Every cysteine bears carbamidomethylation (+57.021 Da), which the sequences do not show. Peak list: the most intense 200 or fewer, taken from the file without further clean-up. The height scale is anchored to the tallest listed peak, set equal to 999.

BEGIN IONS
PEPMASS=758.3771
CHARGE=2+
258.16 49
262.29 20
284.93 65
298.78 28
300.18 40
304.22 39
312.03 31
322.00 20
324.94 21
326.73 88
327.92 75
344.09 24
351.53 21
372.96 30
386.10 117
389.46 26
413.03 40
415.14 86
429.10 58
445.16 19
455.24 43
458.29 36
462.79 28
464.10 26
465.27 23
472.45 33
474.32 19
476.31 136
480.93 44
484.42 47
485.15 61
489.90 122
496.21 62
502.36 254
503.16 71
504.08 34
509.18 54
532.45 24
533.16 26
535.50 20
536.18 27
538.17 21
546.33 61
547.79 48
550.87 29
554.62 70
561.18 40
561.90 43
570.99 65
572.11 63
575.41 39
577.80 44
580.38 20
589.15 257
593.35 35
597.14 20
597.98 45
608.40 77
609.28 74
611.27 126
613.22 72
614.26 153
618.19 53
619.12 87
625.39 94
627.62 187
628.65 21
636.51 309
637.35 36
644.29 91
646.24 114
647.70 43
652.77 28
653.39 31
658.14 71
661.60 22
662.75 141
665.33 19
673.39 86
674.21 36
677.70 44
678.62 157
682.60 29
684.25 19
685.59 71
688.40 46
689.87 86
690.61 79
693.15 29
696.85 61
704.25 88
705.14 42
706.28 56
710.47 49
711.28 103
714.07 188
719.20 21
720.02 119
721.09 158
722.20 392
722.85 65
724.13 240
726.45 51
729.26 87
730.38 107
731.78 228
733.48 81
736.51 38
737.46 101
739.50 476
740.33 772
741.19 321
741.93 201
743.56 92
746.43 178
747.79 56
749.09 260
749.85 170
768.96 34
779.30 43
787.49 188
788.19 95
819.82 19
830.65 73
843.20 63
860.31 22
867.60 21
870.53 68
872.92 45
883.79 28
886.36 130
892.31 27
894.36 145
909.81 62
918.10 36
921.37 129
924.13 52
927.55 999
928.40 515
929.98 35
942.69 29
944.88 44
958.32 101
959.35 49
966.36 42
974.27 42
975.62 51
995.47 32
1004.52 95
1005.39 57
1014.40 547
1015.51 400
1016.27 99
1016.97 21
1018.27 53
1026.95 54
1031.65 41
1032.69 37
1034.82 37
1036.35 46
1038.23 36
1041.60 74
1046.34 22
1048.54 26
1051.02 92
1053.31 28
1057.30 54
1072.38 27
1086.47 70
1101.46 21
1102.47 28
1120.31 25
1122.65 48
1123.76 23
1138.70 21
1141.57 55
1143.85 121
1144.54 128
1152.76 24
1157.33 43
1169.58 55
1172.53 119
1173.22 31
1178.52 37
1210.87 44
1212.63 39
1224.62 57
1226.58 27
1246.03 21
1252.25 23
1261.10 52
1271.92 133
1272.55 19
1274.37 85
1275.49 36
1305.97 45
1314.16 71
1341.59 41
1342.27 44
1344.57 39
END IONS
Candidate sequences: {"LMQESPALNDIER": 0.99}
Modified residues: none
Elemental formula: C63H106N18O23S
Calculated monoisotopic mass: 1514.7399 Da
Precursor error: -0.2 ppm
Bonds covered: 6 of 12
Organism: Ceratopteris richardii
Stretches of unproven order: L1-M2, Q3-E4, P6-L8, N9-I11
Peak annotations: 304.22 y2; 485.15 b4-NH3; 502.36 b4; 503.16 b4 isotope; 589.15 b5; 636.51 y11++; 646.24 y5; 740.33 b7-NH3; 741.19 b7-NH3 isotope; 870.53 b8; 927.55 y8; 928.40 y8 isotope; 1014.40 y9; 1015.51 y9 isotope; 1212.63 b11; 1341.59 b12

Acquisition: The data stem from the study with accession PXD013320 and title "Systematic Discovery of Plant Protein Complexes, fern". Taxon: Ceratopteris richardii. Experimental condition: run type: fraction series; material: frond extract; extract: native extract, size exclusion chromatography. The proteins underwent trypsin digestion. The mass spectrometer was Orbitrap Fusion. Low-resolution MS/MS; allow 0.5 m/z on fragment masses.